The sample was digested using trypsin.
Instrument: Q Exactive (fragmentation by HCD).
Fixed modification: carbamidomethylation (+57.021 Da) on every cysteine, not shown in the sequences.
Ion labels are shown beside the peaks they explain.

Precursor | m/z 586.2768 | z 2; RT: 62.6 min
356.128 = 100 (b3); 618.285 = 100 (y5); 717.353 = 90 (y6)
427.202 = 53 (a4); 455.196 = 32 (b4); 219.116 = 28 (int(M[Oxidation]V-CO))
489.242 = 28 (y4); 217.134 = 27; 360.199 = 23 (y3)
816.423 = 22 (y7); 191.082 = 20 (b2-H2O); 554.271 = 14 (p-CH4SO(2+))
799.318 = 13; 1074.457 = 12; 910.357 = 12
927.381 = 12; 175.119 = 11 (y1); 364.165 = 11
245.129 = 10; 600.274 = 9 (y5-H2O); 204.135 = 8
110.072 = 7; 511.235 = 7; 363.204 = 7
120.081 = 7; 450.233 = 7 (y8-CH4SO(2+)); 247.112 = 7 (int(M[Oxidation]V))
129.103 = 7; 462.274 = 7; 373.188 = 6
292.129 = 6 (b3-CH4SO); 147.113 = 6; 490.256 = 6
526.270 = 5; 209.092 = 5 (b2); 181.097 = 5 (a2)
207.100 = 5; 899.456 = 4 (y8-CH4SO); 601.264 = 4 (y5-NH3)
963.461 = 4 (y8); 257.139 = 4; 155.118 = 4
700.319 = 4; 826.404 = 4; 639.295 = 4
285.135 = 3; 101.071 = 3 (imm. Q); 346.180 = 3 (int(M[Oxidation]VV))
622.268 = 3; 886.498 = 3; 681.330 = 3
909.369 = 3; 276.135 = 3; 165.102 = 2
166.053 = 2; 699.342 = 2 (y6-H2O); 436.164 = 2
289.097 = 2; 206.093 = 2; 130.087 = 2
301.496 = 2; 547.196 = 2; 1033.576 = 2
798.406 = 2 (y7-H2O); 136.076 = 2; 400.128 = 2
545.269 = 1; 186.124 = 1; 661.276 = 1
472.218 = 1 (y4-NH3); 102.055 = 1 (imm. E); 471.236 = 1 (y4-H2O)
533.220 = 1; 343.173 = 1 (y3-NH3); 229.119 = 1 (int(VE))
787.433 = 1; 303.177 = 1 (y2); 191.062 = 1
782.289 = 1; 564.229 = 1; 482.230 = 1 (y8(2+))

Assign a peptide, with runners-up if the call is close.
[Gln->pyro-Glu]-QPM[Oxidation]VVEEGQR, 0.99